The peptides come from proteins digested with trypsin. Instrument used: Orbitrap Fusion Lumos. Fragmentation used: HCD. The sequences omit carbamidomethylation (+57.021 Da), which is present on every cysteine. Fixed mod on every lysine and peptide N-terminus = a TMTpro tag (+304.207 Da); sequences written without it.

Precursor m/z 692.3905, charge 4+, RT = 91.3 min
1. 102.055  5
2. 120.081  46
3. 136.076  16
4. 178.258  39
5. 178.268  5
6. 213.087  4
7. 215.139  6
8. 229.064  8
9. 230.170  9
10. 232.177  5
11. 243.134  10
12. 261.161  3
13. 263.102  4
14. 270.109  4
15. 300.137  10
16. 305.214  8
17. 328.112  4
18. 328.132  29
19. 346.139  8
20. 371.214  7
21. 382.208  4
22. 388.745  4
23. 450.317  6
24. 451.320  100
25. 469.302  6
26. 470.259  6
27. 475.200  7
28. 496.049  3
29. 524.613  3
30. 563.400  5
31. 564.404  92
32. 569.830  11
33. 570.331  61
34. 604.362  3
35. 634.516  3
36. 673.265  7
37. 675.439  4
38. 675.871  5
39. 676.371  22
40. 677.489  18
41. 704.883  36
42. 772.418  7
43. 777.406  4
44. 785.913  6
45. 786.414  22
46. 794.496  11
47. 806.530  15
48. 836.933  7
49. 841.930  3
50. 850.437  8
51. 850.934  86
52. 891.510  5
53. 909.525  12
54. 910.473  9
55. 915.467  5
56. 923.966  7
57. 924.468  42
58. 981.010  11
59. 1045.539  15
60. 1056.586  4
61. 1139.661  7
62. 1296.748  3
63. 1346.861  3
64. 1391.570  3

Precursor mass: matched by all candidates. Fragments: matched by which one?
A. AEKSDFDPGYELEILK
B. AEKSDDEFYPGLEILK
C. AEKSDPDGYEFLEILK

(C)
Count the b and y ions that match: 11 for A, 11 for B and 14 for C.

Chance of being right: 99%
Fragment annotation: 102.06 [Imm-E]; 120.08 [Imm-F]; 136.08 [Imm-Y]; 213.09 [int. DP]; 215.14 [int. LE-CO]; 243.13 [int. LE]; 261.16 [int. FL]; 270.11 [int. PDG]; 305.21 [intact tag]; 328.11 [int. DPD]; 451.32 [y1]; 469.30 [b3^2]; 564.40 [y2]; 570.33 [b5^2]; 676.37 [b7^2]; 677.49 [y3]; 704.88 [b8^2]; 777.41 [b9-H2O^2]; 786.41 [b9^2]; 806.53 [y4]; 841.93 [b10-H2O^2]; 850.93 [b10^2]; 924.47 [b11^2]; 981.01 [b12^2]; 1045.54 [b13^2]; 1139.66 [b5]